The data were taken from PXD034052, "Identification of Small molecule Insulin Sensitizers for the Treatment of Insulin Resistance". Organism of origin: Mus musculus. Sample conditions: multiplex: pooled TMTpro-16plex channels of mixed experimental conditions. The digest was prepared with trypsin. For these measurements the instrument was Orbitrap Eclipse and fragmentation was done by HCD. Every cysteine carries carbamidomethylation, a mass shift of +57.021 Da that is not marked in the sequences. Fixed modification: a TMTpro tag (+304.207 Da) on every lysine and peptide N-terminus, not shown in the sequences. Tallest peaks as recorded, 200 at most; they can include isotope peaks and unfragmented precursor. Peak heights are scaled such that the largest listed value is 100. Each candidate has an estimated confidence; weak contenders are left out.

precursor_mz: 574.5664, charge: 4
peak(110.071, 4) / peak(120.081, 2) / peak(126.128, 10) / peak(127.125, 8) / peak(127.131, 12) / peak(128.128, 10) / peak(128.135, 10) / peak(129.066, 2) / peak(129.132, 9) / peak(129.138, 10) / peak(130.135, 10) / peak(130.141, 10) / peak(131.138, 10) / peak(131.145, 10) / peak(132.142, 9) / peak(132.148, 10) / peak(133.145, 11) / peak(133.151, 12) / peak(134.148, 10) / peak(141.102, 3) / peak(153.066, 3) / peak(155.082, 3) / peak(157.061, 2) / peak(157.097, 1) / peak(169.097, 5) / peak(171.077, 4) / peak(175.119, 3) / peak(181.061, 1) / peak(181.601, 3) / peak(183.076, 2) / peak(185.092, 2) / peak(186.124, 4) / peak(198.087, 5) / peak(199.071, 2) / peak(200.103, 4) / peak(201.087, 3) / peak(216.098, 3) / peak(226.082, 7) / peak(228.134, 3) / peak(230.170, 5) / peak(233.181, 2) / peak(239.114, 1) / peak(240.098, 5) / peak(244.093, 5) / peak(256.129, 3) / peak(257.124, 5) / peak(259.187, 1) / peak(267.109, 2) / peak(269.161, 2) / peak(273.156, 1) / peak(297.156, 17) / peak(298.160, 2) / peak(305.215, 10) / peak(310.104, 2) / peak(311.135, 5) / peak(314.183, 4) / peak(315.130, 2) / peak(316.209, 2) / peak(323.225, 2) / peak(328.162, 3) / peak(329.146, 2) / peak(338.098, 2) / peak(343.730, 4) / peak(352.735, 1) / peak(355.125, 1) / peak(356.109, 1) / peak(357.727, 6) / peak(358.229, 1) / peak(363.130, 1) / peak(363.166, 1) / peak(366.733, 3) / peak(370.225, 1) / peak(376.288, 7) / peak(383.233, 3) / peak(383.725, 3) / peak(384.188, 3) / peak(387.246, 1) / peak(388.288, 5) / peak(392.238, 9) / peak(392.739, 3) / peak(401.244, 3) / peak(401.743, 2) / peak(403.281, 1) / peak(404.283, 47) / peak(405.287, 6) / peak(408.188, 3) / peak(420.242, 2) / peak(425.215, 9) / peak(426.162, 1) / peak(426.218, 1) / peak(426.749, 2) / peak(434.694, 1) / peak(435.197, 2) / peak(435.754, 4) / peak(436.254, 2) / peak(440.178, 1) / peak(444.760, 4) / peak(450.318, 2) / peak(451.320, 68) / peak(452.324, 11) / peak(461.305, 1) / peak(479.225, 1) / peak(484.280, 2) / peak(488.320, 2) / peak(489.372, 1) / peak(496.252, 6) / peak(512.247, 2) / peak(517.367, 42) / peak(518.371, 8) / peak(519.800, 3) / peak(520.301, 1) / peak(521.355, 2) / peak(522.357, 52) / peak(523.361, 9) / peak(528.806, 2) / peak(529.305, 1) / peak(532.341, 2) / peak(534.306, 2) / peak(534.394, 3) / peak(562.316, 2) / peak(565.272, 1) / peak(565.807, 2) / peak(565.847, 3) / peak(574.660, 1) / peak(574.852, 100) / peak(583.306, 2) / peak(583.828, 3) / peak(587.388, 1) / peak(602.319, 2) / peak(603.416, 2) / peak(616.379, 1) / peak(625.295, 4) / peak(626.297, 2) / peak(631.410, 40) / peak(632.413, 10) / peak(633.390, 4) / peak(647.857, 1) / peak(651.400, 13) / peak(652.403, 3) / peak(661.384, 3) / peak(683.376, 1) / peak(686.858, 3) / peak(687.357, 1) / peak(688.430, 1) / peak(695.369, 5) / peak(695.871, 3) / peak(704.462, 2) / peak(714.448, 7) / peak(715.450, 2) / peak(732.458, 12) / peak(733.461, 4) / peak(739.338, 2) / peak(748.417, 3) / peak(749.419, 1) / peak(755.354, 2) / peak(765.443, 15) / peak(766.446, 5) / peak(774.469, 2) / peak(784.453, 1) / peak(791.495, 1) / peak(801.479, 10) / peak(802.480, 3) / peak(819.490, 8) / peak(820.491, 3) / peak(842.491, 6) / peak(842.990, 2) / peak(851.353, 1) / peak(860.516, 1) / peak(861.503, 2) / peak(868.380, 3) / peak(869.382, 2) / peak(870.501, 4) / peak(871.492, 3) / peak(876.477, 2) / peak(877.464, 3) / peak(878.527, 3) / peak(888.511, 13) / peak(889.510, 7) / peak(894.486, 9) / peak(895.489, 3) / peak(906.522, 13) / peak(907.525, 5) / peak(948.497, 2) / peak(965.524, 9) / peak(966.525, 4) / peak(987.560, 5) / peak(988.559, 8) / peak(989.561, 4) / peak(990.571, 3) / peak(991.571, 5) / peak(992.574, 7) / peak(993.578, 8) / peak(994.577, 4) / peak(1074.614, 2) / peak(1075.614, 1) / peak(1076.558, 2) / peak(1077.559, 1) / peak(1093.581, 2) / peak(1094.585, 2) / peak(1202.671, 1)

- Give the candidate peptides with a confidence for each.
  VLNTSSPAQQAENEAK - firm

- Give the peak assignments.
  126.128 = reporter ion | 127.125 = reporter ion | 127.131 = reporter ion | 128.128 = reporter ion | 128.135 = reporter ion | 129.132 = reporter ion | 129.138 = reporter ion | 130.135 = reporter ion | 130.141 = reporter ion | 131.138 = reporter ion | 131.145 = reporter ion | 132.142 = reporter ion | 132.148 = reporter ion | 133.145 = reporter ion | 133.151 = reporter ion | 134.148 = reporter ion | 141.102 = internal PA-CO | 157.097 = internal SP-CO | 169.097 = internal PA | 183.076 = internal AE-H2O | 185.092 = internal SP | 198.087 = internal NT-H2O | 200.103 = internal AQ | 201.087 = internal AE | 216.098 = internal NT | 226.082 = internal EN-H2O | 228.134 = internal LN | 244.093 = internal EN | 256.129 = internal SPA | 257.124 = internal QQ | 297.156 = internal PAQ | 298.160 = internal PAQ M+1 | 305.215 = intact tag | 311.135 = internal QAE-H2O | 315.130 = internal AEN | 328.162 = internal AQQ | 329.146 = internal QAE | 376.288 = a1 | 384.188 = internal SPAQ | 404.283 = b1 | 405.287 = b1 M+1 | 425.215 = internal PAQQ | 426.218 = internal PAQQ M+1 | 451.320 = y1 | 452.324 = y1 M+1 | 489.372 = a2 | 496.252 = internal PAQQA | 517.367 = b2 | 518.371 = b2 M+1 | 522.357 = y2 | 523.361 = y2 M+1 | 602.319 = y8-H2O^2 | 603.416 = a3 | 625.295 = internal PAQQAE | 626.297 = internal PAQQAE M+1 | 631.410 = b3 | 632.413 = b3 M+1 | 633.390 = y3-H2O | 651.400 = y3 | 652.403 = y3 M+1 | 686.858 = y10-NH3^2 | 687.357 = y10-NH3^2 M+1 | 695.369 = y10^2 | 695.871 = y10^2 M+1 | 704.462 = a4 | 714.448 = b4-H2O | 715.450 = b4-H2O M+1 | 732.458 = b4 | 733.461 = b4 M+1 | 748.417 = y4-NH3 | 749.419 = y4-NH3 M+1 | 765.443 = y4 | 766.446 = y4 M+1 | 791.495 = a5 | 801.479 = b5-H2O | 802.480 = b5-H2O M+1 | 819.490 = b5 | 820.491 = b5 M+1 | 876.477 = y5-H2O | 877.464 = y5-NH3 | 878.527 = a6 | 888.511 = b6-H2O | 889.510 = b6-H2O M+1 | 894.486 = y5 | 895.489 = y5 M+1 | 906.522 = b6 | 907.525 = b6 M+1 | 948.497 = y6-NH3 | 965.524 = y6 | 966.525 = y6 M+1 | 1074.614 = b8 | 1075.614 = b8 M+1 | 1076.558 = y7-NH3 | 1077.559 = y7-NH3 M+1 | 1093.581 = y7 | 1094.585 = y7 M+1 | 1202.671 = b9

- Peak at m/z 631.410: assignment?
  m/z 631.410 is due to b3, that is, the first 3 residues (VLN), charge 1+.

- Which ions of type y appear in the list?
  y1, y2, y3, y4, y5, y6, y7 and y10.

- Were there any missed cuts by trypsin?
  None were missed.

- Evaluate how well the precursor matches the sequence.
  By calculation the m/z is 574.5664, which means an error of +0.1 ppm.